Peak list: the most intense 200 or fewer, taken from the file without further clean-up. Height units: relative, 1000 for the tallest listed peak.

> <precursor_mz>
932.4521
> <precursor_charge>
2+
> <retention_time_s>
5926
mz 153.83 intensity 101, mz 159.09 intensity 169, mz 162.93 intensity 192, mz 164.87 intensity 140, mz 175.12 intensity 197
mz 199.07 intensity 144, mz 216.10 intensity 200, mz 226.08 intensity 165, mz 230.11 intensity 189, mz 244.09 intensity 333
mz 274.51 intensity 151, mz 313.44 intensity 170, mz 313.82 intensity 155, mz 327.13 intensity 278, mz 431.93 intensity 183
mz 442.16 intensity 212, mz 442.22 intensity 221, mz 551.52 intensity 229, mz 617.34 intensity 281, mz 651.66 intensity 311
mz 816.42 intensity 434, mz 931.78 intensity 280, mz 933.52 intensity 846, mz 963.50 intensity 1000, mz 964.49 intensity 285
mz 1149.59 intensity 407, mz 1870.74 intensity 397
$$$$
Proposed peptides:
  NETQIEWFQAGSALNR, probability 90%
Modifications: none
Elemental formula: C81H122N24O27
Calculated mass: 1862.8911 Da
Precursor mass error: -0.8 ppm
Intensity explained: 48%
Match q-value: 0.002
Precursor neutral mass: 1862.890 Da
Cleavage: one end was not made by the enzyme
Residues whose order the peaks leave open: N1-E2, T3-E6, Q9-A10, G11-N15
Labelled peaks: 159.09 imm(W), 175.12 y1, 216.10 a2, 226.08 b2-H2O, 230.11 internal-TQ, 244.09 b2, 327.13 b3-H2O, 617.34 y6, 816.42 y8, 963.50 y9, 1149.59 y10

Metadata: Experimental condition: organism: Carassius carassius. Enzyme: trypsin. Instrument: Q Exactive.